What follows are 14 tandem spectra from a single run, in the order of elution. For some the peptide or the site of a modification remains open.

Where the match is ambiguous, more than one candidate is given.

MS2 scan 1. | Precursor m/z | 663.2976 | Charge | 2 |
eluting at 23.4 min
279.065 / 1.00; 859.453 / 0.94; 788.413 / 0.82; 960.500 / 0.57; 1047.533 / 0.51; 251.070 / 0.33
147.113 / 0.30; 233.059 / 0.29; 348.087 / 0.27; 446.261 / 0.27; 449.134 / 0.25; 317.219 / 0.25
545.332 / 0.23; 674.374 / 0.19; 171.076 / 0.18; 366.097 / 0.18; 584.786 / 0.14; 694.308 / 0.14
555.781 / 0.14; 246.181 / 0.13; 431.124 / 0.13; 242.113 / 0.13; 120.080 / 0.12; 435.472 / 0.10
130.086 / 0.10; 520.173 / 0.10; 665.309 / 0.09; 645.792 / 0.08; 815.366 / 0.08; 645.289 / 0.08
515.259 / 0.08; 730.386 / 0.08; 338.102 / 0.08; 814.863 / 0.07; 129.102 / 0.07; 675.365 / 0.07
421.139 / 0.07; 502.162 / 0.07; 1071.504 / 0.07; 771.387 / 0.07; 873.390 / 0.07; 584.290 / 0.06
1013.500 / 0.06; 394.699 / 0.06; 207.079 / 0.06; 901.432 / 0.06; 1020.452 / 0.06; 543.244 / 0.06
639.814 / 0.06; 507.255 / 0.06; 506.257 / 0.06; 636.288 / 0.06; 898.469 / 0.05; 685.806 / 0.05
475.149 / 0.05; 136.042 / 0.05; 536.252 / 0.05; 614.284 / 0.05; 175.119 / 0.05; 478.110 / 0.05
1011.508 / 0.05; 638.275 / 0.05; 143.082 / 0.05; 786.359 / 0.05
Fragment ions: y1 at 147.113, y2 at 246.181, y3 at 317.219, y4 at 446.261, y5 at 545.332, y6 at 674.374, y7 at 788.413, y8 at 859.453, y9 at 960.500, y10 at 1047.533, b2 at 279.065, b3 at 366.097, y1-18 at 129.102, y1-17 at 130.086, y7-17 at 771.387, y10-18^2 at 515.259, b3-18 at 348.087, b4-18 at 449.134, b5-18 at 520.173, a1 at 136.042, a2 at 251.070, a3 at 338.102
Best hit: M(+31.99)DSTANEVEAVK (prob. 85%) or something unlisted (prob. 15%)
Elemental formula: C52H88N14O24S | Share of listed intensity explained: 67%

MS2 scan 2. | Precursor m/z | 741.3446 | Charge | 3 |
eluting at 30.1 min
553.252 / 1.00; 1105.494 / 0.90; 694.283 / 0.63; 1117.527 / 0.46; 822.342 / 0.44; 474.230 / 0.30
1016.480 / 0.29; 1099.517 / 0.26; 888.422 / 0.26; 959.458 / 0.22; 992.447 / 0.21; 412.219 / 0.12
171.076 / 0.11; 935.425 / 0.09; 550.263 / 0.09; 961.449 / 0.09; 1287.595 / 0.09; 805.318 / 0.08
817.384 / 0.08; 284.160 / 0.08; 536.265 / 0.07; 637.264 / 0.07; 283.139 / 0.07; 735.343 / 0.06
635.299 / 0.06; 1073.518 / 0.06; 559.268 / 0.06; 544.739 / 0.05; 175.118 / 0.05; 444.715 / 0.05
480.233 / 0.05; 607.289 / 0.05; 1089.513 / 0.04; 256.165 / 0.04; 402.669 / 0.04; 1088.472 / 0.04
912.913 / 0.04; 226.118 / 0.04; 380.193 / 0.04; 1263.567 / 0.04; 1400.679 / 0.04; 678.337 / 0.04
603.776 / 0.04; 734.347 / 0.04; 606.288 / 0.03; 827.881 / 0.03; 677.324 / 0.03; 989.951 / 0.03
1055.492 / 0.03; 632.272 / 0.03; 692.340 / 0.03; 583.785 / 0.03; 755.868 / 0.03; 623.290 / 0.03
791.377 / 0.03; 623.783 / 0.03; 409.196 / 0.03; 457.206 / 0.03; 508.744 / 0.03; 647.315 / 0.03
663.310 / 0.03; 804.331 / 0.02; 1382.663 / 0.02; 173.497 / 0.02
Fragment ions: -
Best hit: unknown

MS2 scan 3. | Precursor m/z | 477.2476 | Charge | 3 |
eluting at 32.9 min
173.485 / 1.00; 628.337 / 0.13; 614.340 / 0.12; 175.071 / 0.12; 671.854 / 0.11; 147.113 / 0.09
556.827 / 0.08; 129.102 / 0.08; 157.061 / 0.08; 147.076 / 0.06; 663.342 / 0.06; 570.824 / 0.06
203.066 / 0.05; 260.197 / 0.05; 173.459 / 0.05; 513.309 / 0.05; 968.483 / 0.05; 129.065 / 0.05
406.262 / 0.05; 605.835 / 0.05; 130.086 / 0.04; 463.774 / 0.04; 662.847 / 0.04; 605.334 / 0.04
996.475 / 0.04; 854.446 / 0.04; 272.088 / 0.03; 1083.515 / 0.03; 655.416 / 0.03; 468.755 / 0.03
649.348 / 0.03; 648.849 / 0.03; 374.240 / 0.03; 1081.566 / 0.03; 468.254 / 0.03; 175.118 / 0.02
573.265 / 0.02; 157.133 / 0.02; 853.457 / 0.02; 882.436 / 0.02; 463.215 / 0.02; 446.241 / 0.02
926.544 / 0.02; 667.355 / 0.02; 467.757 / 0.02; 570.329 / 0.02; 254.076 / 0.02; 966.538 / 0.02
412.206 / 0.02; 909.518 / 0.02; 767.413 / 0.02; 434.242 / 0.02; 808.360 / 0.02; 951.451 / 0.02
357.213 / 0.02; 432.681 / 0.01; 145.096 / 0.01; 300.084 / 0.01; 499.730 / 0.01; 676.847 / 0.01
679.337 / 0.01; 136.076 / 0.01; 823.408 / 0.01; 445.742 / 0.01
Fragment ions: y1 at 147.113, y2 at 260.197, y3 at 374.240, y6 at 655.416, y7^2 at 406.262, y8 at 926.544, y8^2 at 463.774, y9^2 at 513.309, y10^2 at 570.824, y11^2 at 628.337, y12^2 at 671.854, b2 at 175.071, y1-18 at 129.102, y1-17 at 130.086, y3-17 at 357.213, y8-17 at 909.518, y12-18^2 at 662.847, y12-17^2 at 663.342, b2-18 at 157.061, b3-18 at 272.088, a2 at 147.076, int VDRP at 468.254
Best hit: SSDS(+27.99)VDRPALNLK (prob. 65%) or SS(+27.99)DSVDRPALNLK (prob. 20%) or something unlisted (prob. 15%)
The site of the modification is ambiguous.

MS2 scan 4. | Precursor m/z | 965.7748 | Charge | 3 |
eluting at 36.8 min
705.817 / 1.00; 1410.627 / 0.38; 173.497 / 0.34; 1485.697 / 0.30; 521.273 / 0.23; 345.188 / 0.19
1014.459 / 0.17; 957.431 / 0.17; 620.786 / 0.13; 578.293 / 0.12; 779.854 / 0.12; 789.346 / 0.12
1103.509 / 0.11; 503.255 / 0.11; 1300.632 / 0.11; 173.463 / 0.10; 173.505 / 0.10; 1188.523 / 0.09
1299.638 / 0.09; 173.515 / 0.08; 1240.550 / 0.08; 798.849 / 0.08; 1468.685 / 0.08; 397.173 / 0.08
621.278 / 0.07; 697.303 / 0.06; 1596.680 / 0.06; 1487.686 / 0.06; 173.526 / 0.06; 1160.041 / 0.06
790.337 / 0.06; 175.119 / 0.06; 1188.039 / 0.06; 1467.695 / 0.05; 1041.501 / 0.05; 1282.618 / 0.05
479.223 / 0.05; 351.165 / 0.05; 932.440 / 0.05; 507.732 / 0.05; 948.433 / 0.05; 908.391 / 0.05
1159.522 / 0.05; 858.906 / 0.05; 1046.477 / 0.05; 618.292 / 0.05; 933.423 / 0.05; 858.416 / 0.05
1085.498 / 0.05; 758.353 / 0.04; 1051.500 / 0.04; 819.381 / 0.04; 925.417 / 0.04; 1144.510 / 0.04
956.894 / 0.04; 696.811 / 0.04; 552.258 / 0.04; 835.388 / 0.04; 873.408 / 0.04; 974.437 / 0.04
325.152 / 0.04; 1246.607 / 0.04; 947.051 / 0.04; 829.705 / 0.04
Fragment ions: y1 at 175.119, y3 at 345.188, y5 at 503.255, y6 at 618.292, y8 at 789.346, y10 at 957.431, y10^2 at 479.223, y11 at 1014.459, y11^2 at 507.732, y13 at 1240.550, y13^2 at 620.786, y15 at 1410.627, y15^2 at 705.817, y17 at 1596.680, y17^2 at 798.849, y20^2 at 925.417, y25^2 at 1159.522, y26^2 at 1188.039, b4 at 325.152, b6 at 521.273, b7 at 578.293, b11 at 932.440, b12 at 1046.477, b13 at 1103.509, b15 at 1299.638, b17 at 1485.697, y15-18^2 at 696.811, y15-17^2 at 697.303, y17-17^2 at 790.337, b13-18 at 1085.498, b15-17 at 1282.618, b17-18 at 1467.695, b17-17 at 1468.685, int EP(+15.99)GP at 397.173, b15+i at 1300.632
Best hit: GPP(+15.99)GPVGP(+15.99)PGSNGPVGEP(+15.99)GPEGPAGNDGTP(+15.99)GR (prob. 35%) or GP(+15.99)PGPVGPP(+15.99)GSNGPVGEP(+15.99)GPEGPAGNDGTP(+15.99)GR (prob. 35%) or something unlisted (prob. 30%)
The site of the modification is ambiguous.

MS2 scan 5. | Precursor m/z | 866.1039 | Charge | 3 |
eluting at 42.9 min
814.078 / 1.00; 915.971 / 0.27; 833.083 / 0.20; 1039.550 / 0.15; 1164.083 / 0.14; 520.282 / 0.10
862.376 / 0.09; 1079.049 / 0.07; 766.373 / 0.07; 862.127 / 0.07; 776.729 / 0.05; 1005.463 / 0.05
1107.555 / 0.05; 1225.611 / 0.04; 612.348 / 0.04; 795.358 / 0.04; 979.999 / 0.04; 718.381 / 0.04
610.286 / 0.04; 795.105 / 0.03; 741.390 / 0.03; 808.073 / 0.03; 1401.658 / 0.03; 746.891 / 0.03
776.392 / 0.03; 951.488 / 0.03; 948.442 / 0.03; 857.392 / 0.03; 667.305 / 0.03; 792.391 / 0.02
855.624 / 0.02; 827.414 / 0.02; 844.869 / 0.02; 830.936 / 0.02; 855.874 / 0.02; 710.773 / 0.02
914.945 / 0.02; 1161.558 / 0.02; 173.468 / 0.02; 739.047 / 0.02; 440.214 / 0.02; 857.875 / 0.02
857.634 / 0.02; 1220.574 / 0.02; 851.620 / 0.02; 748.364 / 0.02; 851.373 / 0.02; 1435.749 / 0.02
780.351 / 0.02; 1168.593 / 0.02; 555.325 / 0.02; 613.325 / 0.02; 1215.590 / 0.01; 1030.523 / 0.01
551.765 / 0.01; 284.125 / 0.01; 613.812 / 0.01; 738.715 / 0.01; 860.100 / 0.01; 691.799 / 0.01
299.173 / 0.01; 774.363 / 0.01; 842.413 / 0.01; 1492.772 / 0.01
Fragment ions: y5 at 555.325, y6 at 612.348, y7 at 741.390, y10 at 1039.550, y10^2 at 520.282, y11 at 1168.593, y12 at 1225.611, y14 at 1435.749, y14^2 at 718.381, y15 at 1492.772, y15^2 at 746.891, y17^2 at 830.936, y19^2 at 915.971, y20^2 at 951.488, y21^2 at 979.999, y22^2 at 1030.523, y23^2 at 1079.049, y24^2 at 1107.555, y25^2 at 1164.083, y25^3 at 776.392, y26^3 at 814.078, y27^3 at 833.083, b5 at 440.214, b9 at 766.373, b14 at 1161.558, b9-18 at 748.364, parent-18^3 at 860.100, int GP(+15.99)P(+15.99) at 284.125, int P(+15.99)GK at 299.173, y25^3+i at 776.729
Best hit: VGP(+15.99)P(+15.99)GPTGAP(+15.99)GPAGPLGEP(+15.99)GKEGPP(+15.99)GLR (prob. 70%) or something unlisted (prob. 30%)

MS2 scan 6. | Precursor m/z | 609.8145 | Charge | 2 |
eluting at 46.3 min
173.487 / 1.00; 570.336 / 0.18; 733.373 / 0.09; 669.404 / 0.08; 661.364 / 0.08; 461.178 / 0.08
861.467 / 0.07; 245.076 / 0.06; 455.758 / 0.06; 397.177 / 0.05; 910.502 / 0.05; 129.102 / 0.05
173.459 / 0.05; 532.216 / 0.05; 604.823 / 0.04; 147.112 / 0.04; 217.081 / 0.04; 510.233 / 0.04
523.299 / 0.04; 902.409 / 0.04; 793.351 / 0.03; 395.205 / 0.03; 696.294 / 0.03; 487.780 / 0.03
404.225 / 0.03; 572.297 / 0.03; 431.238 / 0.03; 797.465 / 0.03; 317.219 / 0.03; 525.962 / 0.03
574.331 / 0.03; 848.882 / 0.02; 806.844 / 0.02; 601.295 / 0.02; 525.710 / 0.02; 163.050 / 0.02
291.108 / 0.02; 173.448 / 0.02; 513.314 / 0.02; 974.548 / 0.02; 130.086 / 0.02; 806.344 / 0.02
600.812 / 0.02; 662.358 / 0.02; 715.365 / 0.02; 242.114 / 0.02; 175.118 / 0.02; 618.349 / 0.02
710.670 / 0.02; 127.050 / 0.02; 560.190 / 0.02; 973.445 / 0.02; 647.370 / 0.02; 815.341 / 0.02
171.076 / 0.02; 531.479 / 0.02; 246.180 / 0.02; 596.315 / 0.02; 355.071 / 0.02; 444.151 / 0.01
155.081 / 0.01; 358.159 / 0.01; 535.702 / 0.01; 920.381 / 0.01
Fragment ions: -
Best hit: no confident match

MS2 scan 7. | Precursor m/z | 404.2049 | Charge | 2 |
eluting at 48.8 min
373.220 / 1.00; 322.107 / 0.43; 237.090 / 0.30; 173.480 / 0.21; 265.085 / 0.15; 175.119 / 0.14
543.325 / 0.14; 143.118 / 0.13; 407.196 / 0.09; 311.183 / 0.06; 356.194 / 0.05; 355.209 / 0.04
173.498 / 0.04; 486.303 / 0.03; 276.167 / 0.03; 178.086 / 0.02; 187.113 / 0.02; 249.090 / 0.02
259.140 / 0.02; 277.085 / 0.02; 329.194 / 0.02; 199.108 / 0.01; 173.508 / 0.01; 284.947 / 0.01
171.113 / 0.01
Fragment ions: y1 at 175.119, y2 at 276.167, y3 at 373.220, y4 at 486.303, y5 at 543.325, b2 at 265.085, b3 at 322.107, y2-17 at 259.140, y3-18 at 355.209, y3-17 at 356.194, a2 at 237.090, int LG-28 at 143.118, int LG at 171.113, int PT at 199.108
Best hit: C(+47.98)LGIPTR (prob. 85%) or something unlisted (prob. 15%)
Elemental formula: C32H58N10O12S | Share of listed intensity explained: 83%

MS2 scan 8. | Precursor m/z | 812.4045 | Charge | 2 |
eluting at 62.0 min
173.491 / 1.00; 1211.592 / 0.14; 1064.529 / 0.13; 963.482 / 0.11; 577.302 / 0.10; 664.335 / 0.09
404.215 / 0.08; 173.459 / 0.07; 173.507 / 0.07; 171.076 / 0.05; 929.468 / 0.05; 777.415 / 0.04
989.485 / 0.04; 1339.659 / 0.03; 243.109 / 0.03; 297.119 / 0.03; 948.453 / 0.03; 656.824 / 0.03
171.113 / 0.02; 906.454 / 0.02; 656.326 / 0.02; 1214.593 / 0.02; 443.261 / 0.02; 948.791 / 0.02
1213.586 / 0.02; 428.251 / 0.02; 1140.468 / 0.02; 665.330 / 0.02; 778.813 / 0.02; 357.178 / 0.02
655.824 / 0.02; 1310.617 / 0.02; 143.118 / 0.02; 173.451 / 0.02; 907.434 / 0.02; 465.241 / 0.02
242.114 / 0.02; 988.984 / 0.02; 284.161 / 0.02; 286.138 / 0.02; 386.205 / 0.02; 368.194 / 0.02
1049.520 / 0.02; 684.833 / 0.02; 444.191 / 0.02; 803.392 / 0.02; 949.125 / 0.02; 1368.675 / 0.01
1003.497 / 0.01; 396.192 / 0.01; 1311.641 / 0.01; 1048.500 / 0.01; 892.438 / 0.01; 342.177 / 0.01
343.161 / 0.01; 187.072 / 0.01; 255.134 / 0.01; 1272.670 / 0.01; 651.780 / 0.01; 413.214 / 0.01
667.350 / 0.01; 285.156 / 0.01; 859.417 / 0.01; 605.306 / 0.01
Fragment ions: y5 at 577.302, y6 at 664.335, y7 at 777.415, y8 at 906.454, y9 at 963.482, y10 at 1064.529, y11 at 1211.592, y13 at 1339.659, b2 at 171.113, b3 at 285.156, b4 at 342.177, b5 at 413.214, a2 at 143.118, parent-18^2 at 803.392, int SPG at 242.114, int ANG at 243.109
Best hit: VANGAFTGEISPGM(+31.99)IK (prob. 85%) or something unlisted (prob. 15%)
Elemental formula: C70H114N18O24S | Share of listed intensity explained: 28%

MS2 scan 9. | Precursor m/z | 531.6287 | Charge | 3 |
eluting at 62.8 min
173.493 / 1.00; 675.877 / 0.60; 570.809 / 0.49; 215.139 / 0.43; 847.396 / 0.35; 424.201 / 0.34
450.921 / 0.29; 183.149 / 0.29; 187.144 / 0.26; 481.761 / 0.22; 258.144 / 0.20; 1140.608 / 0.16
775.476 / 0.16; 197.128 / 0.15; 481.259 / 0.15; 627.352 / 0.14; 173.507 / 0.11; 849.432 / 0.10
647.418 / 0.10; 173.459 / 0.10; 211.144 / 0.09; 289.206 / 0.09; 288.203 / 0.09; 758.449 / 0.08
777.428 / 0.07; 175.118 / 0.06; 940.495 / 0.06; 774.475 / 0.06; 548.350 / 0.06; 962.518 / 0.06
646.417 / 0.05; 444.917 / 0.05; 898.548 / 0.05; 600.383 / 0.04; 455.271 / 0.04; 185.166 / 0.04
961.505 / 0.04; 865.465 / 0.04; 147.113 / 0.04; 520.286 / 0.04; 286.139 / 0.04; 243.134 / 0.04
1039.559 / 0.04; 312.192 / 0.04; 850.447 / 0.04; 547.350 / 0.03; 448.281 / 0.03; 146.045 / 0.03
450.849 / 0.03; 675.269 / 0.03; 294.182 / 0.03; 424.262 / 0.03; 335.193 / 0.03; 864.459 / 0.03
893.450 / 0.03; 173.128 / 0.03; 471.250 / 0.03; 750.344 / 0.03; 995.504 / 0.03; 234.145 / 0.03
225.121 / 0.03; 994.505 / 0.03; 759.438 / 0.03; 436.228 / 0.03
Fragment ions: y1 at 147.113, y6 at 777.428, y7 at 940.495, y8 at 1039.559, y8^2 at 520.286, y9 at 1140.608, y9^2 at 570.809, y10^2 at 627.352, y11^2 at 675.877, y11^3 at 450.921, b2 at 243.134, b2-18 at 225.121, a2 at 215.139, a3 at 312.192
Best hit: EIPITVYRPM(+31.99)ITK (prob. 85%) or something unlisted (prob. 15%)
Elemental formula: C72H121N17O21S | Share of listed intensity explained: 33%

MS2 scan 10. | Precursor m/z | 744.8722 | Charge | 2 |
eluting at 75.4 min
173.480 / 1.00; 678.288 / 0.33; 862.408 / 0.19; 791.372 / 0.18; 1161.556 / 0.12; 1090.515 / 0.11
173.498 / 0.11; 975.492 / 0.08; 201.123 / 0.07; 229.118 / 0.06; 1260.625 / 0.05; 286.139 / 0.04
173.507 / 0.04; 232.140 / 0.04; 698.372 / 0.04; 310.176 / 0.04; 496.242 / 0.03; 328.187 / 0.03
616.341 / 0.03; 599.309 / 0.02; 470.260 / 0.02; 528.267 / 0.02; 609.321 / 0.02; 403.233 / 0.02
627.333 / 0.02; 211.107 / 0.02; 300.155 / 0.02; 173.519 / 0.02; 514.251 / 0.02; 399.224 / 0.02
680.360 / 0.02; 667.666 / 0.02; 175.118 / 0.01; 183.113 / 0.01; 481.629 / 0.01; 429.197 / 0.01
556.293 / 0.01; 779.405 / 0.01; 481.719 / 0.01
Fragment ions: y1 at 175.118, y2 at 232.140, y6 at 678.288, y7 at 791.372, y8 at 862.408, y9 at 975.492, y10 at 1090.515, y11 at 1161.556, y12 at 1260.625, b2 at 229.118, b3 at 328.187, b4 at 399.224, b5 at 514.251, b6 at 627.333, b7 at 698.372, b2-18 at 211.107, b3-18 at 310.176, b5-18 at 496.242, b6-18 at 609.321, a2 at 201.123, int VAD at 286.139, int ADL at 300.155
Best hit: EVVADLALP(+15.99)M(+15.99)ADGR (prob. 70%) or something unlisted (prob. 30%)

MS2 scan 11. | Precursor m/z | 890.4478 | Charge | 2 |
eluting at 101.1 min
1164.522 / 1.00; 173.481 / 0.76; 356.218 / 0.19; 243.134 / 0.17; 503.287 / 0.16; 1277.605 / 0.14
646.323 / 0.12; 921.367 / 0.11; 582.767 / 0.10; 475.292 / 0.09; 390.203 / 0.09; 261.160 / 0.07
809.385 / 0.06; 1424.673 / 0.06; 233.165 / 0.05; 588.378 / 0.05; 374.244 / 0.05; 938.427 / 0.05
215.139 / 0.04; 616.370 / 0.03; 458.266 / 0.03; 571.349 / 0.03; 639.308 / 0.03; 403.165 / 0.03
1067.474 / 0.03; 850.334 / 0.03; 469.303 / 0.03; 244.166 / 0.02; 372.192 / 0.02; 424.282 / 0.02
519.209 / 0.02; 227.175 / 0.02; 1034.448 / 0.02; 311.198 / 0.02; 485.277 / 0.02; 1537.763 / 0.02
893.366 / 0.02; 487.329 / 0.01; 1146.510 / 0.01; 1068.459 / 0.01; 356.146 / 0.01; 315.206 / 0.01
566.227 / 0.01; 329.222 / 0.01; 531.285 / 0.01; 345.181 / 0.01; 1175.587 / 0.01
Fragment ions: y2 at 244.166, y3 at 315.206, y6 at 646.323, y7 at 809.385, y8 at 938.427, y9 at 1067.474, y10 at 1164.522, y10^2 at 582.767, y11 at 1277.605, y11^2 at 639.308, y12 at 1424.673, y13 at 1537.763, b2 at 243.134, b3 at 356.218, b4 at 503.287, b5 at 616.370, y10-18 at 1146.510, b4-18 at 485.277, a2 at 215.139, a4 at 475.292, a5 at 588.378, int LF-28 at 233.165, int LF at 261.160, int PEE at 356.146, int ELF-18 at 372.192, int LFL at 374.244, int ELF at 390.203, int PM(+31.99)AA at 403.165, int PEEY at 519.209
Best hit: LELFLPEEYPM(+31.99)AAPK (prob. 90%)
Elemental formula: C83H126N16O25S | Share of listed intensity explained: 70%

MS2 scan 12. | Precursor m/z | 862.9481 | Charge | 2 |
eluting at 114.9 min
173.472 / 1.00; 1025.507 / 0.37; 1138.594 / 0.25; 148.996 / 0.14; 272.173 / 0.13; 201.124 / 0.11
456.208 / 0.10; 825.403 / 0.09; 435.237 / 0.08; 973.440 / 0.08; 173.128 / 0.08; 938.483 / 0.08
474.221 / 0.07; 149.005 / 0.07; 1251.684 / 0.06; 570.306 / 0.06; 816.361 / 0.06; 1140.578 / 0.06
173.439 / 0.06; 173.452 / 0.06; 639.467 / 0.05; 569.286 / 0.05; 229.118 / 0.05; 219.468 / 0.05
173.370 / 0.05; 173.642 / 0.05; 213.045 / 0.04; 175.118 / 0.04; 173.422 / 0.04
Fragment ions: y1 at 175.118, y2 at 272.173, y3 at 435.237, y6 at 825.403, y7 at 938.483, y8 at 1025.507, y9 at 1138.594, y10 at 1251.684, b2 at 201.124, b5 at 474.221, b5-18 at 456.208, b6-18 at 569.286, a2 at 173.128
Best hit: SLSDALISLQM(+31.99)VYPR (prob. 85%) or something unlisted (prob. 15%)
Elemental formula: C75H125N19O25S | Share of listed intensity explained: 44%

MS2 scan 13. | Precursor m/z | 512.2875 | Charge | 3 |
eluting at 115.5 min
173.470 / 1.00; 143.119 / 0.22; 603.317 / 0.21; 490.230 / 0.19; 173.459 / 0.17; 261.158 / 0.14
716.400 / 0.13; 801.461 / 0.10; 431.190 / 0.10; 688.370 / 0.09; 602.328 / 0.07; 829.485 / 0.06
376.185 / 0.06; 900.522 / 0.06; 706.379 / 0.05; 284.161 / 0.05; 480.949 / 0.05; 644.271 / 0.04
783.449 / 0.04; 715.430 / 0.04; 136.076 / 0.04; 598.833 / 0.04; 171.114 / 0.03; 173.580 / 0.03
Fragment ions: y2 at 261.158, y3 at 376.185, y4 at 490.230, y5 at 603.317, y6 at 716.400, y7 at 829.485, y8 at 900.522, b2 at 171.114, b7 at 706.379, b7-18 at 688.370, b8-18 at 801.461, a2 at 143.119, Y immonium at 136.076
Best hit: GLTSLYALILNN(+0.98)NK (prob. 90%)
Elemental formula: C69H115N17O22 | Share of listed intensity explained: 46%

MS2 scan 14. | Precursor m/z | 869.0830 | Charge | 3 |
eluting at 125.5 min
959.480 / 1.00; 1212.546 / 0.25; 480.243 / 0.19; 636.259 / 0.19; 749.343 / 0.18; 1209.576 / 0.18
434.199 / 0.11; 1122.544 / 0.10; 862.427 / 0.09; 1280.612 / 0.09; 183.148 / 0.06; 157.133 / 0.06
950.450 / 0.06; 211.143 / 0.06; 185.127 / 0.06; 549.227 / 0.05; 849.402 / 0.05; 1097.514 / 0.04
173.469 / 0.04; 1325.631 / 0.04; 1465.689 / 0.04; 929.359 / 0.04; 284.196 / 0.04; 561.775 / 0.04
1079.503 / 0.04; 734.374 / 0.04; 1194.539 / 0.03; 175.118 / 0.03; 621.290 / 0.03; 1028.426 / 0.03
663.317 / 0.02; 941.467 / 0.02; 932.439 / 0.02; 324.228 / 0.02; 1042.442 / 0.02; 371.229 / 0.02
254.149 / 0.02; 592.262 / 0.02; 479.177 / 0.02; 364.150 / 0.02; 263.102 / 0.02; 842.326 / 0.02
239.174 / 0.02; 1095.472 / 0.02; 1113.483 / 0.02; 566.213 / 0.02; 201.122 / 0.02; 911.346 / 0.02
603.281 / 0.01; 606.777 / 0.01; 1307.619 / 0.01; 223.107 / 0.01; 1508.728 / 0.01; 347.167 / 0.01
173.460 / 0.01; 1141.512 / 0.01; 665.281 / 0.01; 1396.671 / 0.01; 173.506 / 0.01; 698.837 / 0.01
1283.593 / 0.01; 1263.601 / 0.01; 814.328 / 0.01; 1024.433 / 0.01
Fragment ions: y1 at 175.118, y3 at 347.167, y4 at 434.199, y5 at 549.227, y6 at 636.259, y7 at 749.343, y8 at 862.427, y9 at 959.480, y9^2 at 480.243, y10 at 1122.544, y10^2 at 561.775, y11 at 1209.576, y12 at 1280.612, y14 at 1508.728, b2 at 185.127, b3 at 284.196, b4 at 371.229, b6 at 621.290, b7 at 734.374, b8 at 849.402, b9 at 950.450, b10 at 1097.514, b11 at 1212.546, b12 at 1325.631, b13 at 1396.671, y9-18 at 941.467, b6-18 at 603.281, b9-18 at 932.439, b10-18 at 1079.503, b11-18 at 1194.539, b12-18 at 1307.619, b14-18 at 1465.689, a2 at 157.133, int PL-28 at 183.148, int IS at 201.122, int PL at 211.143, int FD at 263.102, int PLI at 324.228, int DTF at 364.150, int SM(+31.99)LD at 479.177
Best hit: ALVSSM(+31.99)LDTFDIASYPLISDSGDR (prob. 90%)
Elemental formula: C112H177N27O42S | Share of listed intensity explained: 89%

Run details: Source species: Sus scrofa. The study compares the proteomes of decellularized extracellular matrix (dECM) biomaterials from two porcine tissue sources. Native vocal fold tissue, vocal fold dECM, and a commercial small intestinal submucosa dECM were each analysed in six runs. Recorded for this sample: material: small intestinal submucosa; treatment: decellularized (commercial). The proteins had been digested by trypsin. Instrument = Orbitrap Fusion.